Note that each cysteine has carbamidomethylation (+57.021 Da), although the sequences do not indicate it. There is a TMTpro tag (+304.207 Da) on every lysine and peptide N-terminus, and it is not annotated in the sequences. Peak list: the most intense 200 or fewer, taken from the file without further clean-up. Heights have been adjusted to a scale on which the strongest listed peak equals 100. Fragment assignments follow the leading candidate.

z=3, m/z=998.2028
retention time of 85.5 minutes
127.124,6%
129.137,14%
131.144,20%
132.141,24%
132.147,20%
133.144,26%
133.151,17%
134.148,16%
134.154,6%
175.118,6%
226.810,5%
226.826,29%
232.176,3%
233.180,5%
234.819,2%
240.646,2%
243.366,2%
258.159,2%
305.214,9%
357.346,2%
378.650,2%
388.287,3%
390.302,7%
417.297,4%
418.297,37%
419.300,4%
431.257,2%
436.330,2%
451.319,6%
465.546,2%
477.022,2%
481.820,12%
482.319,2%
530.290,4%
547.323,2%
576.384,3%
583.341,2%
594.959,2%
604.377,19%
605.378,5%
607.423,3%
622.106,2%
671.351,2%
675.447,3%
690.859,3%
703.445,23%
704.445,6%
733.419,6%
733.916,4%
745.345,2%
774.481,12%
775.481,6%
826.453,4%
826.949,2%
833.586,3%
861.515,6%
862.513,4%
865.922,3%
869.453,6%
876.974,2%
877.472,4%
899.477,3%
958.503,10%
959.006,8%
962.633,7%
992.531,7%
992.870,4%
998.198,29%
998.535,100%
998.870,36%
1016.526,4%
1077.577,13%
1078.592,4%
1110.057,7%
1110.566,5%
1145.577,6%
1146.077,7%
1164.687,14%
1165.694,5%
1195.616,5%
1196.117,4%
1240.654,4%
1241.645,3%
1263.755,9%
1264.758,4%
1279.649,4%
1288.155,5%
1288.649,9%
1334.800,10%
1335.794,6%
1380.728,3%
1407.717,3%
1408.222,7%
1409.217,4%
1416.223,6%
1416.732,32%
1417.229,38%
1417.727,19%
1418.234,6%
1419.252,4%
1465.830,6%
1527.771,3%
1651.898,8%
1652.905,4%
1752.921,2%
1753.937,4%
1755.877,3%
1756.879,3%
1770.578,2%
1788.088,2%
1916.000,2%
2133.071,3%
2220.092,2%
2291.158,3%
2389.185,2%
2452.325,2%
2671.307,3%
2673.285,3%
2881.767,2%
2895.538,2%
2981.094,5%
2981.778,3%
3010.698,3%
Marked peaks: 175.118 (y1 +R) | 607.423 (y2 +K) | 833.586 (y4 +IL) | 417.297 (y4++) | 962.633 (y5 +E) | 481.820 (y5++) | 1164.687 (y7 +SD) | 1263.755 (y8 +V) | 1334.800 (y9 +A) | 1465.830 (y10 +M) | 733.419 (y10++) | 1651.898 (y12 +GE) | 826.453 (y12++) | 876.974 (y13++ +T) | 1916.000 (y14 +Y) | 958.503 (y14++) | 1110.057 (y17++ +STD) | 1145.577 (y18++ +A) | 1288.155 (y20++ +WV) | 418.297 (b1 +L) | 604.377 (b2 +W) | 703.445 (b3 +V) | 774.481 (b4 +A) | 861.515 (b5 +S) | 1077.577 (b7 +TD) | 1240.654 (b8 +Y) | 1527.771 (b11 +TGE) | 1279.649 (y20-NH3++) | 390.302 (a1) | 576.384 (a2) | 675.447 (a3) | 992.531 (precursor-NH3+++) | 998.198 (precursor+++) | 305.214 (intact tag) | 127.124 (reporter ion) | 129.137 (reporter ion) | 131.144 (reporter ion) | 132.141 (reporter ion) | 132.147 (reporter ion) | 133.144 (reporter ion) | 133.151 (reporter ion) | 134.148 (reporter ion) | 134.154 (reporter ion) | 419.300 (b1 isotope) | 482.319 (y5++ isotope) | 605.378 (b2 isotope) | 704.445 (b3 isotope) | 733.916 (y10++ isotope) | 775.481 (b4 isotope) | 826.949 (y12++ isotope) | 862.513 (b5 isotope) | 877.472 (y13++ isotope) | 959.006 (y14++ isotope) | 992.870 (precursor-NH3+++ isotope) | 1110.566 (y17++ isotope) | 1146.077 (y18++ isotope) | 1165.694 (y7 isotope) | 1264.758 (y8 isotope) | 1288.649 (y20++ isotope) | 1335.794 (y9 isotope) | 1652.905 (y12 isotope)
Rank 1: LWVASTDYTGEMAVSDEILKR (near certain, 99%)
Modified residues: only the fixed ones; Molecular formula: C121[13C]14H216N28[15N]4O41S; Precursor error: -0.2 ppm; Intensity explained: 56%; Order not fixed by the main ion series: T6-D7, G10-E11, S15-D16

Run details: Digestion: trypsin. Recorded on Orbitrap Fusion Lumos.